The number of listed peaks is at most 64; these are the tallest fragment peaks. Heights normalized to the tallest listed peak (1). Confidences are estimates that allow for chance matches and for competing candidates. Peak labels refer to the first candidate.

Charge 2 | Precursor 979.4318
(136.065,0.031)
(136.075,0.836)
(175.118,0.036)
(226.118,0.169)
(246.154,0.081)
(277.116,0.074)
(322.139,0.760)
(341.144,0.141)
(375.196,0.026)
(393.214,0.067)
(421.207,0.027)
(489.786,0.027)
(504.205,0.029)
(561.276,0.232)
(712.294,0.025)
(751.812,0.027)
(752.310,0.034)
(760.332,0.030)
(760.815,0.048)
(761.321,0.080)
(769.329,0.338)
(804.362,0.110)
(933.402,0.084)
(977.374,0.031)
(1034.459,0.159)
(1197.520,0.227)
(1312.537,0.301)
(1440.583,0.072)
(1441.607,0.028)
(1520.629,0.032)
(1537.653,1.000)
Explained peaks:
175.118,y1 +R
246.154,y2 +A
375.196,y3 +E
561.276,y4 +W
804.362,y6 +QD
933.402,y7 +E
1034.459,y8 +T
1197.520,y9 +Y
1312.537,y10 +D
1440.583,y11 +Q
1537.653,y12 +P
769.329,y12 2+
322.139,b3 +TGY
421.207,b4 +V
712.294,y11-NH3 2+
1520.629,y12-NH3
760.332,y12-H2O 2+
760.815,y12-NH3 2+
393.214,a4
226.118,int. PQ
341.144,int. PQD
504.205,int. PQDY
136.075,imm Y
761.321,y12-NH3 2+ isotope
Best candidate: TGYVPQDYTEQDWEAR
Match confidence: 99%
Could also be: nothing close
Elemental formula: C86H120N22O31
Precursor error: +0.0 ppm
Matched intensity: 95%
Cleavages seen: 12 of 15
Observed mass: 1956.849 Da

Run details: Sample: Xenopus laevis. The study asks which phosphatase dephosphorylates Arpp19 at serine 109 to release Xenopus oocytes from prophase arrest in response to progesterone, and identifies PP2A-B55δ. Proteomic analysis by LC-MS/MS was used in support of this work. Digestion protease: trypsin. Source instrument: Q Exactive Plus.